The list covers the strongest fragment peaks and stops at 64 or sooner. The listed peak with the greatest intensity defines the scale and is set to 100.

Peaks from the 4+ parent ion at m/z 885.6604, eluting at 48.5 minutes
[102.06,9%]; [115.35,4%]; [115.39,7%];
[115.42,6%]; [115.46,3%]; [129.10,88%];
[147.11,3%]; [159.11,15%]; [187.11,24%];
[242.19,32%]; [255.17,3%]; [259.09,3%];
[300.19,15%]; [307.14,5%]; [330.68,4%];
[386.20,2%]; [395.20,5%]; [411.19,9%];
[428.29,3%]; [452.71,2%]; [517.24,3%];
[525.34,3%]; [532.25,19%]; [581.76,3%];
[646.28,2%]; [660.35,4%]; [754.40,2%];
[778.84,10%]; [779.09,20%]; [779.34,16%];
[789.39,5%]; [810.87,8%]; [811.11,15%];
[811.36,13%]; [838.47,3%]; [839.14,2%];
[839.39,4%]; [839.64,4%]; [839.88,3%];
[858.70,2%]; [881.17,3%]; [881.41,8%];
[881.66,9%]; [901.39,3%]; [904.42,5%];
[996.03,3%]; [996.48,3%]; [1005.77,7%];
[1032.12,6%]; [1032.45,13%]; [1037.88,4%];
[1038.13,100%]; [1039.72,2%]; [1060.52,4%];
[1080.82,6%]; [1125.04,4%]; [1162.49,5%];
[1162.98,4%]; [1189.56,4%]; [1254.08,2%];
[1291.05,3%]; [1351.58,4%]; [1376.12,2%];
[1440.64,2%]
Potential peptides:
#1 SVIKPPTDEQQQRPQEEEEEEEDEKPQC(cam)K, very high, 99%
Formula: C145H231N41O60S | Monoisotopic mass: 3538.6006 Da | Matched intensity: 78% | Bonds covered: 16 of 28 | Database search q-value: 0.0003 | Peptide ends: one end was not made by the enzyme | Residues whose order the peaks leave open: S1-V2, P6-D8, E9-R13, P14-E18, P26-Q27
Peak annotations: 1038.13 is y25^3+, 129.10 is y1-H2O, 242.19 is int IK, 187.11 is b2, 532.25 is y4, 159.11 is a2, 300.19 is b3, 811.11 is y26^4+ iso1, 811.36 is y26^4+ iso2, 102.06 is immonium E, 411.19 is int PPTD, 810.87 is y26^4+, 1005.77 is y24^3+, 1080.82 is y26^3+, 1162.49 is y9, 789.39 is y6, 395.20 is y6^2+, 904.42 is y7, 307.14 is y2, 1351.58 is y21^2+, 839.39 is y27^4+ iso1, 839.64 is y27^4+ iso2, 1125.04 is b19^2+, 660.35 is y5, 1060.52 is b18^2+, 1189.56 is b20^2+, 330.68 is y5^2+, 428.29 is b4, 901.39 is y21^3+, 525.34 is b5, 581.76 is y9^2+, 147.11 is y1, 517.24 is y8^2+, 838.47 is b8, 839.88 is y27^4+ iso3, 259.09 is int EE, 754.40 is b13^2+, 1376.12 is b23^2+, 452.71 is y7^2+, 1440.64 is b24^2+, 839.14 is y27^4+, 386.20 is y6-H2O^2+, 1254.08 is b21^2+, 646.28 is y10^2+

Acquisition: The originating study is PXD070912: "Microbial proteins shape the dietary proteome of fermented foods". Sample details: material: tempeh; extract: SDS lysate, S-Trap tryptic peptides. Digestion enzyme: trypsin. Spectra from Orbitrap Exploris 480, fragmentation method HCD.